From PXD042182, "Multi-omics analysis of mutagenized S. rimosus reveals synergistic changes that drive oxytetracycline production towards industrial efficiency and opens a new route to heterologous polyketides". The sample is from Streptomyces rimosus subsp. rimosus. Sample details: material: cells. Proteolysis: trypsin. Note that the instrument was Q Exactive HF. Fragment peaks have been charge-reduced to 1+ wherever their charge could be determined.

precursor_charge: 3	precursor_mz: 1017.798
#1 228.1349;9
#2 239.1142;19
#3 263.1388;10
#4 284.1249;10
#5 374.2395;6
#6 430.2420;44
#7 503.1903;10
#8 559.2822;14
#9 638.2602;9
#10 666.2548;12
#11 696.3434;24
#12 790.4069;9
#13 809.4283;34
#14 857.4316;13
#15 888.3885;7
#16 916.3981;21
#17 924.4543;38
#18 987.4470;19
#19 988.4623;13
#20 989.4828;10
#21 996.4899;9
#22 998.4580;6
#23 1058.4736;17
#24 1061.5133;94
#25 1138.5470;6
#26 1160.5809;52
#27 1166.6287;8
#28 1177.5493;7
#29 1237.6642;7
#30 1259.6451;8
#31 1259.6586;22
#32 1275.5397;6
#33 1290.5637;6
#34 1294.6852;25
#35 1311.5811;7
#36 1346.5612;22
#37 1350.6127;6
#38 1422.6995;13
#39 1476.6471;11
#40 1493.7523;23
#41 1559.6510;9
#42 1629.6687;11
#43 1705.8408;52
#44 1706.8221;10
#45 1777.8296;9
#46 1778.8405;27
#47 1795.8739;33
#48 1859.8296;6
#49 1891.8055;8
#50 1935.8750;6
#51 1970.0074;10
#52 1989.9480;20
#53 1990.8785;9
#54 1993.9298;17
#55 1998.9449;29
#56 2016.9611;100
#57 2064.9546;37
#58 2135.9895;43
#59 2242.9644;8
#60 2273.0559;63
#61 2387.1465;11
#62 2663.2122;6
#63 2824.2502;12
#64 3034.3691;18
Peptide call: NIC(cam)DYLHAAGC(cam)APDAYVVHDLHEPSAR
Estimated confidence: very strong, 99%
Formula: C131H195N39O42S2 | Calculated mass: 3050.3763 Da | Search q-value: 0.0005 | Protein: Alanine dehydrogenase (SRIMR7_37745, A0ABY3ZEW4) | Observed mass: 3050.372 Da
Interpreted peaks: 228.13 = b2, 263.14 = int YV, 284.12 = int APD, 430.24 = y4, 503.19 = b4, 559.28 = y5, 638.26 = b11++, 666.25 = b5, 696.34 = y6, 809.43 = y7, 916.40 = b7, 924.45 = y8, 987.45 = b8, 988.46 = y18-H2O++, 1058.47 = b9, 1061.51 = y9, 1160.58 = y10, 1259.65 = y11, 1275.54 = b11, 1311.58 = b23++, 1346.56 = b12, 1422.70 = y12, 1493.75 = y13, 1629.67 = b15, 1705.84 = y15, 1891.81 = b17, 1990.88 = b18, 1993.93 = y18, 2064.95 = y19, 2135.99 = y20, 2242.96 = b20, 2273.06 = y21, 2824.25 = y25